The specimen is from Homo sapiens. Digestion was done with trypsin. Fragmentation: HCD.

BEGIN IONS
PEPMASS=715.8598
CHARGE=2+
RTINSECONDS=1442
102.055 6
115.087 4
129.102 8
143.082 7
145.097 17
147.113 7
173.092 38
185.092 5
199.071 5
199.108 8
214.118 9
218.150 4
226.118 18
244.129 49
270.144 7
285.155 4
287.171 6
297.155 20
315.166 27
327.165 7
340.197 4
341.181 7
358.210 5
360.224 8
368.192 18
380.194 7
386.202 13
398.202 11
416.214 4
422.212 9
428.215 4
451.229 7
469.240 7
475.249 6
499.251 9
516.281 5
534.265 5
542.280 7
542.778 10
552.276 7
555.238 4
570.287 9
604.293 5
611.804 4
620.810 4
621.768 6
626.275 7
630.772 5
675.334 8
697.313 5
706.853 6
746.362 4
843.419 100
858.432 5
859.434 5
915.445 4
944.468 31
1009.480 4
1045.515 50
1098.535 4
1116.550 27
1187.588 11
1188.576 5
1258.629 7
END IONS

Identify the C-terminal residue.
Lysine, symbol K.

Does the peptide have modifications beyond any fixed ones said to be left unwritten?
None to report.

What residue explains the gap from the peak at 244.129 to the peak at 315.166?
The two peaks differ by 71.037; this matches alanine (A), residue mass 71.037.

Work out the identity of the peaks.
147.113 [y1 +K]; 218.150 [y2 +A]; 360.224 [y4 +AA]; 475.249 [y5 +D]; 604.293 [y6 +E]; 675.334 [y7 +A]; 746.362 [y8 +A]; 843.419 [y9 +P]; 422.212 [y9²⁺]; 944.468 [y10 +T]; 1045.515 [y11 +T]; 1116.550 [y12 +A]; 1187.588 [y13 +A]; 1258.629 [y14 +A]; 173.092 [b2 +TA]; 244.129 [b3 +A]; 315.166 [b4 +A]; 386.202 [b5 +A]; 129.102 [y1-H2O]; 1098.535 [y12-H2O]; 620.810 [y14-H2O²⁺]; 226.118 [b3-H2O]; 297.155 [b4-H2O]; 368.192 [b5-H2O]; 469.240 [b6-H2O]; 570.287 [b7-H2O]; 145.097 [a2]; 287.171 [a4]; 358.210 [a5]; 706.853 [parent-H2O²⁺]; 115.087 [AA-CO internal]; 143.082 [AA internal]; 199.108 [TP internal]; 214.118 [AAA internal]; 270.144 [TPA internal]; 285.155 [AAAA internal]; 341.181 [TPAA internal]; 555.238 [PAAEDA internal]; 102.055 [immonium E]

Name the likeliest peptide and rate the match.
TAAAATTPAAEDAAAK (confidence 99%)

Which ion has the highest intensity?
mz=843.419; ion=y9; description=the last 9 residues (PAAEDAAAK), charge 1+

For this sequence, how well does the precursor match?
Referenced to the computed m/z of 715.8597, the error is +0.1 ppm.

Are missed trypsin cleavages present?
There are none.